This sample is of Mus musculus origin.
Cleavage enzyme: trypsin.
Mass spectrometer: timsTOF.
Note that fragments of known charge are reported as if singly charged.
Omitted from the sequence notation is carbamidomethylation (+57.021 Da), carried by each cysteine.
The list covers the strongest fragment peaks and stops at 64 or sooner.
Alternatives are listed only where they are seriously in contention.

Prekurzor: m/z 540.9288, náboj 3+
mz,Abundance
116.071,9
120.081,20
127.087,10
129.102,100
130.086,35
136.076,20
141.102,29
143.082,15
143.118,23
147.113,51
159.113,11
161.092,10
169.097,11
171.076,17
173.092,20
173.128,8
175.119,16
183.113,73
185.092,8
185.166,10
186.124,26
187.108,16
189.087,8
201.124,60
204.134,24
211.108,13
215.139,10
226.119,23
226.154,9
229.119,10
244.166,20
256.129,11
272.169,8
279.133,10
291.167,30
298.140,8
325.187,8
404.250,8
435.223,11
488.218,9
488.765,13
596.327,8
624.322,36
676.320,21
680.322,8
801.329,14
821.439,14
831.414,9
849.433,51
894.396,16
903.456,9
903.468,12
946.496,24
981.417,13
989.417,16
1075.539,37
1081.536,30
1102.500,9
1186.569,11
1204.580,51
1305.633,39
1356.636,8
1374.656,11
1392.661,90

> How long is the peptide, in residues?
Peptide length = 14 residues.

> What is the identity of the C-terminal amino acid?
Lysine, K.

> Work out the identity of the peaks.
y1-H2O = 129.102, y1-NH3 = 130.086, y1 = 147.113, y2-H2O = 186.124, y2-NH3 = 187.108, a2 = 201.124, y2 = 204.134, b2-H2O = 211.108, b2 = 229.119, y3 = 291.167, b3-H2O = 298.140, y4 = 404.250, y8 = 946.496, y9 = 1075.539, y10-H2O = 1186.569, y10 = 1204.580, y11 = 1305.633, y12-H2O = 1374.656, y12 = 1392.661

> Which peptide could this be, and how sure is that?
{"EVSTEEQREEISGK": "99%"}

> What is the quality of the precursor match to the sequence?
From the calculated m/z, 540.9286, an error of +0.4 ppm follows.

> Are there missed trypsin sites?
1 missed, following R8.